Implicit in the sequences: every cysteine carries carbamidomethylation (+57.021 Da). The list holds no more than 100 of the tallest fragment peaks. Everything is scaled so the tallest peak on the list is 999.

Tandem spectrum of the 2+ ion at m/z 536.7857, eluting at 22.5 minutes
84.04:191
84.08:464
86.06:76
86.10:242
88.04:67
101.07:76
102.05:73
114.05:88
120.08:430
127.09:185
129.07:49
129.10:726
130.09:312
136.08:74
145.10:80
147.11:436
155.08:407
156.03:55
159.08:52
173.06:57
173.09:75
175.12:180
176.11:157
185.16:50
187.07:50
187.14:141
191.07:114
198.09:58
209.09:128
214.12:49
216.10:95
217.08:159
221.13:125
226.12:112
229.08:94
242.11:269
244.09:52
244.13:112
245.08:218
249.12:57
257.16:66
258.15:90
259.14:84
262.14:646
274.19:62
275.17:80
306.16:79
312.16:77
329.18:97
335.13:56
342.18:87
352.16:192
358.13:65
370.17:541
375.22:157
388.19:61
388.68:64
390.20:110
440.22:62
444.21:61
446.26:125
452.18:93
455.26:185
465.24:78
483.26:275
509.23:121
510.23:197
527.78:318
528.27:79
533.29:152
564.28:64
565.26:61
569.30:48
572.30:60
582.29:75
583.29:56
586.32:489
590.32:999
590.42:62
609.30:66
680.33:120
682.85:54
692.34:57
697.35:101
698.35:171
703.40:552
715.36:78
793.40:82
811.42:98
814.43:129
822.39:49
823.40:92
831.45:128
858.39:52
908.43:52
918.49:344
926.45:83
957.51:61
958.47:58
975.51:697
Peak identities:
- Imm-Q-NH3, 84.04
- Imm-K-NH3, 84.08
- Imm-L/I, 86.10
- Imm-D, 88.04
- Imm-Q, 101.07
- a2, 127.09
- y1-H2O, 129.10
- y1-NH3, 130.09
- y1, 147.11
- b2, 155.08
- SA internal, 159.08
- SQ-H2O internal, 198.09
- a3, 214.12
- SQ internal, 216.10
- b3, 242.11
- y2-H2O, 244.13
- y5-H2O++, 258.15
- y2, 262.14
- SQI internal, 329.18
- a4, 342.18
- b4-H2O, 352.16
- b4, 370.17
- y3, 375.22
- y4, 446.26
- a5, 455.26
- b5-H2O, 465.24
- b5, 483.26
- p-H2O++, 527.78
- p-NH3++, 528.27
- y5, 533.29
- y6-H2O, 572.30
- y6, 590.32
- b7-H2O, 609.30
- b8-H2O, 680.33
- b8, 698.35
- y7, 703.40
- b9, 811.42
- y8-NH3, 814.43
- y8, 831.45
- y9, 918.49
- b10, 926.45
- y10, 975.51
Peptide: PGSQIGSAIDK, probability 99%
Calculated mass: 1071.5560 Da
Matched intensity: 64%
Bonds covered: 10 of 10
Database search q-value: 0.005
Cleavage: one end was not made by the enzyme
Stretches of unproven order: none

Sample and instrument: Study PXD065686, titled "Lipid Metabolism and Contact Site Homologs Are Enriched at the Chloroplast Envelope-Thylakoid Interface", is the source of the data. The sample was sourced from Lathyrus oleraceus. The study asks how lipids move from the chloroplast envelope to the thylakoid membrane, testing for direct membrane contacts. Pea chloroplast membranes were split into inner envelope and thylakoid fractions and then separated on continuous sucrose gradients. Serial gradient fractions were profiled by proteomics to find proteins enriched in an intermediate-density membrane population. Sample details: material: chloroplast membrane fraction; extract: sucrose gradient membrane fraction, in-gel tryptic digest. Proteins were subjected to digestion with trypsin. MS used: Orbitrap Eclipse.